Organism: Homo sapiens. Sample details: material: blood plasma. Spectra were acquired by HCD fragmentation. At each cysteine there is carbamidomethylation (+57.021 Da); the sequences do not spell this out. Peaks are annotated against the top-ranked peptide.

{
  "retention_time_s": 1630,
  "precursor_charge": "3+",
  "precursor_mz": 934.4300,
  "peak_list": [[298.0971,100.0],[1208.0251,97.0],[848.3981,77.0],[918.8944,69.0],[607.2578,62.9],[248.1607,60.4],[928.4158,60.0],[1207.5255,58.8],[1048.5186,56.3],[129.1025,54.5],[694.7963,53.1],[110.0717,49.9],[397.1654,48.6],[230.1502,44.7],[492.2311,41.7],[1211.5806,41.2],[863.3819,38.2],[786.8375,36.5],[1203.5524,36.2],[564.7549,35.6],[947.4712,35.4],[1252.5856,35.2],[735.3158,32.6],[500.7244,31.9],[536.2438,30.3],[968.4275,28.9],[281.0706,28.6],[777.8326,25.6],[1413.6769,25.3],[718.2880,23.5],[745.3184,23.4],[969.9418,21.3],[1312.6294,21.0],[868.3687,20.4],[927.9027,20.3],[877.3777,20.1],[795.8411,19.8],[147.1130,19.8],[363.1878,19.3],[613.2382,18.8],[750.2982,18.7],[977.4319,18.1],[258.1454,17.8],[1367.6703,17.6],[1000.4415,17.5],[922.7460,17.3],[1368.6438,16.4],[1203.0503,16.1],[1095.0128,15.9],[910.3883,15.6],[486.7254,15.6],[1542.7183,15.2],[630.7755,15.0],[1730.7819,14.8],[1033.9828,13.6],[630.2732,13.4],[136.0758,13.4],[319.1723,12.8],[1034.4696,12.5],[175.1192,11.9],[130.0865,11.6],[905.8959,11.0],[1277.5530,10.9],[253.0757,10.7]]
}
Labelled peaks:
  110.0717 imm H
  129.1025 y_1-H2O+
  130.0865 y_1-NH3+
  136.0758 imm Y
  147.1130 y_1+
  230.1502 y_2-H2O+
  248.1607 y_2+
  298.0971 b_2+
  363.1878 y_3+
  397.1654 b_3+
  492.2311 y_4+
  500.7244 b_8++
  536.2438 b_9++
  564.7549 b_10++
  607.2578 y_5+
  613.2382 b_5+
  630.2732 b_11++
  630.7755 b_11++ M+1
  694.7963 b_12++
  718.2880 y_6-NH3+
  735.3158 y_6+
  745.3184 b_13++
  750.2982 b_6+
  786.8375 b_14-H2O++
  795.8411 b_14++
  848.3981 y_7+
  863.3819 b_7+
  868.3687 b_15-H2O++
  877.3777 b_15++
  918.8944 b_16-H2O++
  927.9027 b_16++
  928.4158 precursor-H2O+++
  947.4712 y_8+
  968.4275 b_17-H2O++
  969.9418 y_17++
  977.4319 b_17++
  1000.4415 b_8+
  1033.9828 b_18++
  1048.5186 y_9+
  1095.0128 y_19++
  1203.0503 y_21++
  1203.5524 y_21++ M+1
  1211.5806 y_10+
  1252.5856 y_22++
  1277.5530 b_22++
  1312.6294 y_11+
  1413.6769 y_12+
  1542.7183 y_13+
  1730.7819 y_15+
Candidate peptides:
1) CHVTDHIHAGMETTYTVLQN[Deamidated]EDTK (confidence 90%)
Elemental formula: C117H181N33O43S2
Precursor mass error: +8.9 ppm
Species: Homo sapiens
Stretches of unproven order: C1-H2, T4-D5